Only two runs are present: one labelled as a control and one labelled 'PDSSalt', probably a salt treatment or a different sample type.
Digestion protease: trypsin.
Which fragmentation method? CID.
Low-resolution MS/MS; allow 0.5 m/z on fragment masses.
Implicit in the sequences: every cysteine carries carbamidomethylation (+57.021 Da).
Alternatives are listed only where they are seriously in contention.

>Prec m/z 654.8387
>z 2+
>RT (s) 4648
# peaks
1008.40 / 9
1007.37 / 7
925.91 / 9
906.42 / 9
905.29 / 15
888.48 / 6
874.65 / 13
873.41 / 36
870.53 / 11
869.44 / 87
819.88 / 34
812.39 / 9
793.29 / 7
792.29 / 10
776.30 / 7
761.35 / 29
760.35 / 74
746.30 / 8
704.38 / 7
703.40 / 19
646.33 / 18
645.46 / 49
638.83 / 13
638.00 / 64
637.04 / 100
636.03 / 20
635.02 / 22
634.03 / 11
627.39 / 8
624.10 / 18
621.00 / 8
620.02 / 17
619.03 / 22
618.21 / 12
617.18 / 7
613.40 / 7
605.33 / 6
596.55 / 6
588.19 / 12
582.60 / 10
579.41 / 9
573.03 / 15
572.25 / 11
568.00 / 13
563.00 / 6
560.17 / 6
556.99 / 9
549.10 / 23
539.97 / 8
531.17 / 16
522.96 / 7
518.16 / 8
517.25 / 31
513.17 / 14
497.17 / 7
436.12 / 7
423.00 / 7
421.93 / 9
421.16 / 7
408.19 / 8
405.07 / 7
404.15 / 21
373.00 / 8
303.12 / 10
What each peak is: {"y3": 303.12, "y4": 404.15, "y4 13C": 405.07, "a5": 408.19, "b5": 436.12, "y5": 517.25, "y5 13C": 518.16, "b6-H2O": 531.17, "b6": 549.10, "b7-H2O": 588.19, "prec-H2O^2+": 645.46, "y6": 703.40, "y6 13C": 704.38, "y7": 760.35, "y7 13C": 761.35, "b8": 792.29, "b8 13C": 793.29, "y8": 873.41, "b9": 905.29, "b9 13C": 906.42}
Best match: SSGGFLGWLTGAR - 99%
Mods: none; Calculated monoisotopic mass: 1307.6622 Da; Error: +0.5 ppm; Cleavages seen: 6 of 12; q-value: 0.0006; Precursor neutral mass: 1307.663 Da